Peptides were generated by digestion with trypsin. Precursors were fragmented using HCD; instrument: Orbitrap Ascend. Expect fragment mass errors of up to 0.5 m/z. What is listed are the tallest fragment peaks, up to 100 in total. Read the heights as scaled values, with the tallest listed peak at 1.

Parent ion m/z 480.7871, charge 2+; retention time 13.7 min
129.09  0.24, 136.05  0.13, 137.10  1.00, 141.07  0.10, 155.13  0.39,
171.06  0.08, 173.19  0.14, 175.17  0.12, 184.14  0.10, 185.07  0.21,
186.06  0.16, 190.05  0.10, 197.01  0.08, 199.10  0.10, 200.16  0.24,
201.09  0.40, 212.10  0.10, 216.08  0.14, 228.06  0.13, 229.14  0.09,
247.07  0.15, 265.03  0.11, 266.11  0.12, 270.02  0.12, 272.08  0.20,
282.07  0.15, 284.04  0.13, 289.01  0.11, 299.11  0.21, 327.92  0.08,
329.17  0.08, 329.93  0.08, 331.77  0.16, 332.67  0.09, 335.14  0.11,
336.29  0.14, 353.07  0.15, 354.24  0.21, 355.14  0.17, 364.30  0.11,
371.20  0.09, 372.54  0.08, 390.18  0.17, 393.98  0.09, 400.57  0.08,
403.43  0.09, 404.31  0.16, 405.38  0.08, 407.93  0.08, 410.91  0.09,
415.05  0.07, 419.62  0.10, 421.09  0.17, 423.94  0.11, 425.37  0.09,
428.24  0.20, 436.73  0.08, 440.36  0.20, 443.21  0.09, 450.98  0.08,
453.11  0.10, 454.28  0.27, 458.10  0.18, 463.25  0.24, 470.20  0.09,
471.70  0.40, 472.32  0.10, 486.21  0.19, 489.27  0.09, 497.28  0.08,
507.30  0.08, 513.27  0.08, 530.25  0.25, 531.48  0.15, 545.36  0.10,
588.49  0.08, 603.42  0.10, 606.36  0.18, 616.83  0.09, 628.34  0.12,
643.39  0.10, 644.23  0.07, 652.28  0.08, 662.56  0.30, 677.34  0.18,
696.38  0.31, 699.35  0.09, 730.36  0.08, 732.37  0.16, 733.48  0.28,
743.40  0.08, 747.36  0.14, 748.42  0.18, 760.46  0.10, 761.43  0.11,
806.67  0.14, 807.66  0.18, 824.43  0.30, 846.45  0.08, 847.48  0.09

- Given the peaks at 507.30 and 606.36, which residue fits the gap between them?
  Gap of 99.06 observed, consistent with residue mass 99.07 for valine (V).

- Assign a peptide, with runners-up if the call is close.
  K[Label:13C(6)15N(2)]QEIVAEK[Label:13C(6)15N(2)] - 99%

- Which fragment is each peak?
  * 137.10 = y1-H2O
* 155.13 = y1
* 247.07 = b2-H2O
* 266.11 = y2-H2O
* 454.28 = y4
* 471.70 = parent-H2O 2+
* 489.27 = b4-H2O
* 507.30 = b4
* 588.49 = b5-H2O
* 606.36 = b5
* 677.34 = b6
* 696.38 = y6
* 824.43 = y7

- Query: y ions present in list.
  y1, y4, y6 and y7.